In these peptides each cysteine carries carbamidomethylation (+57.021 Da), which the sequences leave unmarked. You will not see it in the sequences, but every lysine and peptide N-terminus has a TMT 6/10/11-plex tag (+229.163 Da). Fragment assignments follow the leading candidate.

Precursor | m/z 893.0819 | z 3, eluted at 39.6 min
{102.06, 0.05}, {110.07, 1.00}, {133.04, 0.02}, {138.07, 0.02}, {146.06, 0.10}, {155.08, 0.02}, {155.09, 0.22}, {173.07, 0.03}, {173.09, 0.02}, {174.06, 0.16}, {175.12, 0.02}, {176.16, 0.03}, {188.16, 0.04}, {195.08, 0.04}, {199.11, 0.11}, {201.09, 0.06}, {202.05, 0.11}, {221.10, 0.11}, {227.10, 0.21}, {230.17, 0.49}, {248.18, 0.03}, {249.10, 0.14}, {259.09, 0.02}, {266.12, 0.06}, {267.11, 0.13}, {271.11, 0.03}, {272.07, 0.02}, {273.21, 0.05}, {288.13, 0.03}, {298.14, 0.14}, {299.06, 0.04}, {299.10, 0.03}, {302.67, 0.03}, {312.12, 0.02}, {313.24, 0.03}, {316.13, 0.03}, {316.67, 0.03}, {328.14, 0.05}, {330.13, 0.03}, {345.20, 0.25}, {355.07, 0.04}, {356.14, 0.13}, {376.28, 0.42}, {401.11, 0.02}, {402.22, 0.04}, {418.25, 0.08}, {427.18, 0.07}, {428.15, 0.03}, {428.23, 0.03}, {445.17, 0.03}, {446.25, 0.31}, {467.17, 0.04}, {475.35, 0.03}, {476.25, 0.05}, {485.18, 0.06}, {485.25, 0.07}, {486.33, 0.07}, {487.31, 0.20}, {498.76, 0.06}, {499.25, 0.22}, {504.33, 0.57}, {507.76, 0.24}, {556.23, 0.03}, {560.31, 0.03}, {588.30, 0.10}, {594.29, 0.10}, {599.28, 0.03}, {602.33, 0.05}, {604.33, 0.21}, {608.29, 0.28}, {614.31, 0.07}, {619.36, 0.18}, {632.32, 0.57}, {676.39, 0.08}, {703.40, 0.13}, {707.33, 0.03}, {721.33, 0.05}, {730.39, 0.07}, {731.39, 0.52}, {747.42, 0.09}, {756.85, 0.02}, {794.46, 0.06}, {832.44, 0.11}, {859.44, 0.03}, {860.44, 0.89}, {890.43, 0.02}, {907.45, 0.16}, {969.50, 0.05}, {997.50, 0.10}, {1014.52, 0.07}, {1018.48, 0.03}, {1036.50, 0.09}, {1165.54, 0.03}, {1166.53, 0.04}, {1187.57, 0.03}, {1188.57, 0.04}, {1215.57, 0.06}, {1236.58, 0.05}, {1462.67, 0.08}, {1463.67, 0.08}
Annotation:
y1: 376.28
y2: 504.33
y3: 619.36
y4: 747.42
y5: 907.45
y6: 1036.50
y7: 1165.54
y8: 1236.58
y10: 1462.67
b1: 345.20
b2: 446.25
b3: 632.32
b4: 731.39
b5: 860.44
b6: 997.50
b6^2+: 499.25
b7: 1215.57
b7^2+: 608.29
b9^2+: 721.33
b10^2+: 756.85
y2-H2O: 486.33
y2-NH3: 487.31
y3-NH3: 602.33
y4-NH3: 730.39
y5-NH3: 890.43
y6-H2O: 1018.48
b2-H2O: 428.23
b3-H2O: 614.31
b7-H2O^2+: 599.28
a2: 418.25
a3: 604.33
a4: 703.40
a5: 832.44
a6: 969.50
a7: 1187.57
internal EA-CO: 173.09
internal PE-CO: 199.11
internal EA: 201.09
internal PE: 227.10
internal EH-H2O: 249.10
internal EE: 259.09
internal EH: 267.11
internal TW: 288.13
internal PEA: 298.14
internal EAE-H2O: 312.12
internal W(+31.99)P: 316.13
internal HW(+31.99)-CO: 328.14
internal EAE: 330.13
internal HW(+31.99): 356.14
internal PEAE: 427.18
internal W(+31.99)PE: 445.17
internal EHW(+31.99)-H2O: 467.17
internal EHW(+31.99): 485.18
internal PEAEE: 556.23
Imm-E: 102.06
Imm-H: 110.07
Imm-C(cam): 133.04
intact tag: 230.17
y7 isotope: 1166.53
a7 isotope: 1188.57
y10 isotope: 1463.67
Shortlist:
1. DTWVEHW(+31.99)PEAEECQDQK (prob. 90%)
Modifications: dioxidation on W7
Chemical formula: C110[13C]8H171N27[15N]2O40S
Mass error: +2.6 ppm
Intensity explained: 80%
Cleavages seen: 15 of 16
From protein: Complement C3 (C3, P01027)
Position in protein: 1625-1641
Observed mass: 2676.224 Da

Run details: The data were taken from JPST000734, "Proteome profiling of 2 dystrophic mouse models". Organism(s): Mus musculus. Experimental condition: strain: C57BL/6 background; material: tibialis anterior muscle; health: mixed: healthy and Duchenne muscular dystrophy models; multiplexed genotypes: wild type, mdx, mdx52 (3 mice each); fraction: IEF fraction 21. Enzyme: trypsin. MS/MS on Q Exactive, fragmentation by HCD.